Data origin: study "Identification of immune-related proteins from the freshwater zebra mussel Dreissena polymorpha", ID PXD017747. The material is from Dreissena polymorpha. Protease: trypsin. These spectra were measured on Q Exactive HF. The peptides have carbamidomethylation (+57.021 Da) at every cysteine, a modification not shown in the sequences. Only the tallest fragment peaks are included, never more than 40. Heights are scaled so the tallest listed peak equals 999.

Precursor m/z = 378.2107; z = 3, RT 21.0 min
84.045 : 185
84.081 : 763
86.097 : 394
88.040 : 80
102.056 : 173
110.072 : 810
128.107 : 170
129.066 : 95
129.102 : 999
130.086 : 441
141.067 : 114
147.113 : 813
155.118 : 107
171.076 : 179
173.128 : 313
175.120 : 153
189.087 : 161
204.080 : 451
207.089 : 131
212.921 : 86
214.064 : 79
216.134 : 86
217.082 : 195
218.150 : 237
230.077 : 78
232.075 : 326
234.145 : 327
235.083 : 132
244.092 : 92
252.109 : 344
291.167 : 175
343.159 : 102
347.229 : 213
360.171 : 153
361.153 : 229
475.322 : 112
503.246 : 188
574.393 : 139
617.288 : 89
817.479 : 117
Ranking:
1) VTDNEVKISK (0.99)
Modifications: none | Monoisotopic mass: 1131.6136 Da | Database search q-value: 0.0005 | Stretches of unproven order: V1-D3, N4-E5
Assigned peaks:
84.045 : 185 [imm. E-H2O]
84.081 : 763 [imm. K-NH3]
86.097 : 394 [imm. L/I]
88.040 : 80 [imm. D]
102.056 : 173 [imm. E]
110.072 : 810 [none]
128.107 : 170 [none]
129.066 : 95 [none]
129.102 : 999 [y1-H2O]
130.086 : 441 [y1-NH3]
141.067 : 114 [none]
147.113 : 813 [y1]
155.118 : 107 [none]
171.076 : 179 [none]
173.128 : 313 [a2]
175.120 : 153 [none]
189.087 : 161 [none]
204.080 : 451 [none]
207.089 : 131 [none]
212.921 : 86 [none]
214.064 : 79 [none]
216.134 : 86 [y2-H2O]
217.082 : 195 [none]
218.150 : 237 [none]
230.077 : 78 [none]
232.075 : 326 [none]
234.145 : 327 [y2]
235.083 : 132 [none]
244.092 : 92 [none]
252.109 : 344 [none]
291.167 : 175 [none]
343.159 : 102 [internal-NEV]
347.229 : 213 [y3]
360.171 : 153 [none]
361.153 : 229 [none]
475.322 : 112 [y4]
503.246 : 188 [none]
574.393 : 139 [y5]
617.288 : 89 [none]
817.479 : 117 [y7]